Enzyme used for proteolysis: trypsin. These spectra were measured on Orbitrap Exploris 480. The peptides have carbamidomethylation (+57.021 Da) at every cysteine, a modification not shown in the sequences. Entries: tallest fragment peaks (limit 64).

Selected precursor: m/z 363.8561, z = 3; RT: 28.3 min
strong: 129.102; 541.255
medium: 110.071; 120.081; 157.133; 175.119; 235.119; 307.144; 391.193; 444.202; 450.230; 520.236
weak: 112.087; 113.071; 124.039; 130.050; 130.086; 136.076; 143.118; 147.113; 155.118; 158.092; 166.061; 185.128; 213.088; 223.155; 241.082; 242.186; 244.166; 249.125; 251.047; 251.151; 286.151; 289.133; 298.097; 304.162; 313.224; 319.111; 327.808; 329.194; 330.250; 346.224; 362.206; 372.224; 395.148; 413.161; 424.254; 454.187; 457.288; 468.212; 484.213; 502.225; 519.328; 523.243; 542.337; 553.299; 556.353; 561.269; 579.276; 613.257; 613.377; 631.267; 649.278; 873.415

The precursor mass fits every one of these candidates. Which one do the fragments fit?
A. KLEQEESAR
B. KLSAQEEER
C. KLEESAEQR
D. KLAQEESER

The answer is D.

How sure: 0.99
Peak annotations:
Imm-R-NH3: 112.087
y(1)-NH3: 158.092
y(1): 175.119
b(2): 242.186
y(2)-H2O: 286.151
y(2): 304.162
b(3): 313.224
y(3): 391.193
b(4)-NH3: 424.254
y(4)-H2O: 502.225
y(4): 520.236
b(5)-NH3: 553.299
y(5)-H2O: 631.267
y(5): 649.278